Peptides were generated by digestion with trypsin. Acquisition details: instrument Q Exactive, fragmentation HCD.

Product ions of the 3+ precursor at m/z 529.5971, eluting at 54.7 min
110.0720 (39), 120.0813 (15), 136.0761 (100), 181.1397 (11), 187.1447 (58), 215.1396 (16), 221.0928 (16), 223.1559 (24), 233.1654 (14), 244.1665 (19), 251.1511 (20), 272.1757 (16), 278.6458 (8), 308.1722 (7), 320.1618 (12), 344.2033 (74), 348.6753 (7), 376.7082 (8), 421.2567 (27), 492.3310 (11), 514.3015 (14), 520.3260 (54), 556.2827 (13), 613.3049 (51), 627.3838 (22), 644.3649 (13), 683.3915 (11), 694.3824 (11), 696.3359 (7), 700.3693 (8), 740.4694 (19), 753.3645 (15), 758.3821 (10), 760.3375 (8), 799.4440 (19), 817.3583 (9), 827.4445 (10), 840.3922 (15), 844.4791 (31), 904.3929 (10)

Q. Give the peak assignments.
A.
- 136.0761: Y immonium
- 344.2033: y2
- 520.3260: b5
- 613.3049: y5
- 110.0720: H immonium
- 421.2567: b4
- 223.1559: a2
- 251.1511: b2
- 799.4440: a8
- 753.3645: y7-CH4SO
- 840.3922: y8-CH4SO
- 556.2827: y4
- 492.3310: a5
- 181.1397: y1
- 683.3915: b6
- 827.4445: b8
- 904.3929: y8
- 817.3583: y7
- 376.7082: b7-H2O++
- 760.3375: y6
- 278.6458: y4++
- 308.1722: b3

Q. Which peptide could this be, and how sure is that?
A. HIGLVYSGM(+15.99)GPDYR(+6.02)
Probability correct: 99%

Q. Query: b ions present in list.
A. b2, b3, b4, b5, b6 and b8.

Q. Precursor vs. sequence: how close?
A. Since the calculated m/z is 529.5958, the error works out to +2.5 ppm.

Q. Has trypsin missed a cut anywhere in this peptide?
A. It has none.

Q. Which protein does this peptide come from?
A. Proteasome subunit alpha type-2 (PSMA2, P25787), residues 71 to 84.